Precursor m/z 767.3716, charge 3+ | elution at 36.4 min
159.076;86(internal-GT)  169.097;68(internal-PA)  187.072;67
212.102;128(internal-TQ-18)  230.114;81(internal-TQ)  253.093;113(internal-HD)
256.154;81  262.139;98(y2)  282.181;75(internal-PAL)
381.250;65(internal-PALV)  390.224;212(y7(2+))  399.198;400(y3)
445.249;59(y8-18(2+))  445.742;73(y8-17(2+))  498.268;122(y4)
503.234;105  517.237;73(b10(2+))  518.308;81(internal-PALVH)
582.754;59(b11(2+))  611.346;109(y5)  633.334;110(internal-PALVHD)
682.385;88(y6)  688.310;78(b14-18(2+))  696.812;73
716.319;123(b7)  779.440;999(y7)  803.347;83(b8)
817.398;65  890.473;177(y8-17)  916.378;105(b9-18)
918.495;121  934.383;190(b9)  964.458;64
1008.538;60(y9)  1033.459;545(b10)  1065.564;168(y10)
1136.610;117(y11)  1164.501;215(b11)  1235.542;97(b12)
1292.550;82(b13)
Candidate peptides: {"MGYGGHISMVMAGTQPALVHDK": 0.99}
Modifications: none | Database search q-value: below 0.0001 | Source protein: Lipoprotein (MXAN_1342, Q1DCM4) | Position in protein: 239-260

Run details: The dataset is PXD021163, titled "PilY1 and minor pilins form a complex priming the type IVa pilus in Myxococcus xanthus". The sample comes from Myxococcus xanthus DK 1622. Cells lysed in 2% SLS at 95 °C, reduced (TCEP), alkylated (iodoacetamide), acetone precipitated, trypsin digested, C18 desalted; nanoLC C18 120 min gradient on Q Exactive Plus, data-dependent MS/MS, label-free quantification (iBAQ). Digestion protease: trypsin.